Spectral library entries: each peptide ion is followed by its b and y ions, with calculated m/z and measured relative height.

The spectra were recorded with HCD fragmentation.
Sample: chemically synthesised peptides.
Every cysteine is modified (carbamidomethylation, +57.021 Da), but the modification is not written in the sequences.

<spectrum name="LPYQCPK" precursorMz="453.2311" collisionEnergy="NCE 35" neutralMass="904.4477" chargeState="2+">
<mz_array>147.113 211.144 244.166 348.163 396.689 404.196 502.266 532.255 695.318 792.371</mz_array>
<intensity_array>6 6 28 2 99 39 1 38 100 46</intensity_array>
<label>"y1" "b2" "y2" "y5++" "y6++" "y3" "b4" "y4" "y5" "y6"</label>
</spectrum>

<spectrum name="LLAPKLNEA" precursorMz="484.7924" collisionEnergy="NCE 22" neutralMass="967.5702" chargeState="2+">
<mz_array>219.098 227.175 298.213 333.140 336.190 371.708 395.265 428.250 440.269 446.225 574.320 636.444 671.372 742.409 750.487 855.493 879.530</mz_array>
<intensity_array>1 63 22 1 2 10 1 2 6 1 2 1 52 100 3 10 4</intensity_array>
<label>"y2" "b2" "b3" "y3" "y6++" "y7++" "b4" "y8++" "b8++" "y4" "y5" "b6" "y6" "y7" "b7" "y8" "b8"</label>
</spectrum>

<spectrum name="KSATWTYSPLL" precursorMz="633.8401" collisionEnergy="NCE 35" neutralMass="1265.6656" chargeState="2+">
<mz_array>132.102 216.134 245.186 287.171 338.177 342.239 388.219 419.708 429.271 463.224 511.751 574.298 675.346 838.409 925.441 1022.494 1135.578</mz_array>
<intensity_array>59 5 46 7 4 100 10 2 20 15 22 26 42 31 95 6 14</intensity_array>
<label>"y1" "b2" "y2" "b3" "b6++" "y3" "b4" "b7++" "y4" "b8++" "b9++" "b5" "b6" "b7" "b8" "b9" "b10"</label>
</spectrum>

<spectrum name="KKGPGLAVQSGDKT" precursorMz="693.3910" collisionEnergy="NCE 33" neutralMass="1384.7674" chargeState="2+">
<mz_array>120.066 248.160 257.197 314.219 363.187 420.209 440.274 507.241 512.301 536.785 565.296 569.814 581.377 629.344 633.862 635.299 652.414 734.368 751.482 805.405 879.541 918.489 966.573 975.511 1023.595 1072.563 1129.585 1138.621 1257.680</mz_array>
<intensity_array>7 34 36 16 5 7 2 24 3 3 5 28 15 53 100 18 12 15 23 21 20 3 8 6 8 18 68 36 8</intensity_array>
<label>"y1" "y2" "b2" "b3" "y3" "y4" "b9++" "y5" "b11++" "y11++" "y12++" "b12++" "b6" "y13++" "b13++" "y6" "b7" "y7" "b8" "y8" "b9" "y9" "b10" "y10" "b11" "y11" "y12" "b12" "y13"</label>
</spectrum>

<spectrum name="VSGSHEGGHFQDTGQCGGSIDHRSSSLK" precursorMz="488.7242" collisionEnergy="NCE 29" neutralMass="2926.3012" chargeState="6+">
<mz_array>147.113 187.108 260.197 272.156 299.135 347.229 348.193 375.169 377.204 396.211 407.730 413.511 415.218 424.686 447.194 465.244 466.201 468.220 468.561 521.786 562.249 565.302 593.812 619.763 622.323 670.287 677.394 698.797 702.338 762.827 814.453 929.480</mz_array>
<intensity_array>10 6 3 1 1 1 1 2 4 4 40 4 6 2 7 12 6 2 14 9 4 21 50 13 100 16 3 17 36 2 7 4</intensity_array>
<label>"y1" "b2" "y2" "y7+++" "b6++" "y3" "y9+++" "b11+++" "y10+++" "y11+++" "y7++" "b12+++" "y12+++" "b9++" "b13+++" "y8++" "b14+++" "b5" "y13+++" "y9++" "b11++" "y10++" "y11++" "b12++" "y12++" "b13++" "y6" "b14++" "y13++" "b15++" "y7" "y8"</label>
</spectrum>

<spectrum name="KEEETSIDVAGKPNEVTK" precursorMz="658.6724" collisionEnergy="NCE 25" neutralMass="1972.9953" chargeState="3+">
<mz_array>147.113 248.160 258.145 344.187 347.229 387.187 408.235 436.745 466.714 472.264 516.248 521.798 551.767 579.312 580.278 617.278 635.854 644.325 679.370 687.367 704.310 729.894 794.415 814.394 817.394 858.936 863.928 872.484 914.452 923.457 932.421 943.521 1031.489 1042.589 1102.526 1157.616 1159.548</mz_array>
<intensity_array>18 27 10 5 9 9 5 23 17 29 16 92 7 12 4 5 7 13 16 100 10 20 35 11 13 84 15 40 21 86 62 29 18 3 17 5 11</intensity_array>
<label>"y1" "y2" "b2" "y6++" "y3" "b3" "y7++" "y8++" "b8++" "y9++" "b9++" "y10++" "b10++" "y11++" "b11++" "b5" "y12++" "b12++" "y13++" "y6" "b6" "y14++" "y15++" "b15++" "b7" "y16++" "b16++" "y8" "b17++" "y17++" "b8" "y9" "b9" "y10" "b10" "y11" "b11"</label>
</spectrum>

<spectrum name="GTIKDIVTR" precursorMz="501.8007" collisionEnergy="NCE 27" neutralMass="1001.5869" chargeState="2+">
<mz_array>159.076 175.119 276.167 366.224 375.235 422.766 473.290 488.319 515.282 603.346 628.366 727.435 731.441 844.525</mz_array>
<intensity_array>7 13 5 37 11 27 9 24 10 100 3 4 74 18</intensity_array>
<label>"b2" "y1" "y2" "y6++" "y3" "y7++" "y8++" "y4" "b5" "y5" "b6" "b7" "y6" "y7"</label>
</spectrum>

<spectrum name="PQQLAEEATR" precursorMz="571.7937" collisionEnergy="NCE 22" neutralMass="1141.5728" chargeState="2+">
<mz_array>175.119 226.119 276.167 347.204 354.177 459.238 467.261 476.246 523.267 538.298 605.289 667.341 676.326 789.410 796.384 867.421 917.469 1045.527</mz_array>
<intensity_array>4 100 4 10 46 4 30 15 23 12 25 9 51 41 4 3 96 6</intensity_array>
<label>"y1" "b2" "y2" "y3" "b3" "y8++" "b4" "y4" "y9++" "b5" "y5" "b6" "y6" "y7" "b7" "b8" "y8" "y9"</label>
</spectrum>

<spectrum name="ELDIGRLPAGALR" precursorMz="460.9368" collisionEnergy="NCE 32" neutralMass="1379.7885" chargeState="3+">
<mz_array>175.119 180.124 243.134 288.203 292.679 358.161 359.240 399.229 416.262 427.272 455.783 487.299 512.325 569.838 584.352 626.380 684.367 697.436</mz_array>
<intensity_array>13 1 2 3 7 1 1 1 15 3 100 15 51 82 25 6 1 6</intensity_array>
<label>"y1" "y3++" "b2" "y2" "y6++" "b3" "y3" "b7++" "y4" "y8++" "y9++" "y5" "y10++" "y11++" "y6" "y12++" "b6" "y7"</label>
</spectrum>

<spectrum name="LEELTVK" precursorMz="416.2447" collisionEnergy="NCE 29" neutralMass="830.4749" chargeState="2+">
<mz_array>147.113 243.134 246.181 347.229 372.177 460.313 589.356 718.398</mz_array>
<intensity_array>21 40 24 28 9 22 89 100</intensity_array>
<label>"y1" "b2" "y2" "y3" "b3" "y4" "y5" "y6"</label>
</spectrum>

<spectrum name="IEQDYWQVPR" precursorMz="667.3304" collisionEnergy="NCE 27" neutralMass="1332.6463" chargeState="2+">
<mz_array>175.119 243.134 272.172 371.193 371.240 499.299 546.267 685.378 848.441 963.468 1091.527 1220.569</mz_array>
<intensity_array>29 34 100 19 52 42 21 69 30 69 71 16</intensity_array>
<label>"y1" "b2" "y2" "b3" "y3" "y4" "y8++" "y5" "y6" "y7" "y8" "y9"</label>
</spectrum>